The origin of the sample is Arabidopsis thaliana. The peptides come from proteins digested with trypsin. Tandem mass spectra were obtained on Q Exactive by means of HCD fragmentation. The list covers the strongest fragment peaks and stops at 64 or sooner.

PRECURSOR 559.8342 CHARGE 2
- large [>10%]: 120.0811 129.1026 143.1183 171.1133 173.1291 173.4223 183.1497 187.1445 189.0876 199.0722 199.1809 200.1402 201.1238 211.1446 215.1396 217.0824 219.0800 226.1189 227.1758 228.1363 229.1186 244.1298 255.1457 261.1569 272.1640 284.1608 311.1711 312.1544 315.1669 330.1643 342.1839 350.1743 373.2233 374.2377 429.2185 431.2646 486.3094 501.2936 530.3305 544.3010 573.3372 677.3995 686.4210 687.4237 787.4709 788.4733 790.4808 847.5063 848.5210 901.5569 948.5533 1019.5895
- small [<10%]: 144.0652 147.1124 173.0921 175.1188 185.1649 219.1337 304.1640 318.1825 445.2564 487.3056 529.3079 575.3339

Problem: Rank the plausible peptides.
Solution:
* VATGLFVGLNK 99%

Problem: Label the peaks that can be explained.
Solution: 120.08: Imm-F; 129.10: y1-H2O; 143.12: a2; 147.11: y1; 171.11: b2; 244.13: y2-NH3; 261.16: y2; 272.16: b3; 304.16: internal-FVG; 311.17: b4-H2O; 318.18: internal-GLF; 374.24: y3; 431.26: y4; 501.29: y10-H2O^2; 530.33: y5; 677.40: y6; 790.48: y7; 847.51: y8; 948.55: y9; 1019.59: y10